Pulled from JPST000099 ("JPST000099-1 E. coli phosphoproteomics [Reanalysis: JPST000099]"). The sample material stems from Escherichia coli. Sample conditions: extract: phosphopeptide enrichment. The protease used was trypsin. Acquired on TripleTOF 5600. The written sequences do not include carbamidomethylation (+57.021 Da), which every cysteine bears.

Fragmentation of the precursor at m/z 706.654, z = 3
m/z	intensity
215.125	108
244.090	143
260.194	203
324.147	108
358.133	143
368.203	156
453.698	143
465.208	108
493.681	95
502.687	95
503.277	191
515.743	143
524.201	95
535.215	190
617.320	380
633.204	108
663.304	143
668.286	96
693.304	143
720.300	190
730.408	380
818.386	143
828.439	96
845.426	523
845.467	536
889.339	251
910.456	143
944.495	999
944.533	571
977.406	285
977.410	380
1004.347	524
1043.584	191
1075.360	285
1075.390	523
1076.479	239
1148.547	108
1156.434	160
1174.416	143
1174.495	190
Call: S[Phospho]EQHAQGADAVVDLNNELK
Estimated probability: 99%
PTMs: phosphorylation on S1 | Theoretical neutral mass: 2116.9426 Da | Intensity explained: 61% | Cleavages seen: 9 of 18 | Protein's organism: Escherichia coli
Matched peaks:
internal-NE: 244.090
y2: 260.194
internal-NNE: 358.133
b9-18^2+: 493.681
y4: 503.277
b5-98: 535.215
y5: 617.320
b5: 633.204
b7-98: 720.300
y6: 730.408
y7: 845.426
y8: 944.495
b10-98: 977.406
b18-18^2+: 977.410
b9: 1004.347
y9: 1043.584
b10: 1075.390
b11-98: 1076.479
b11-18: 1156.434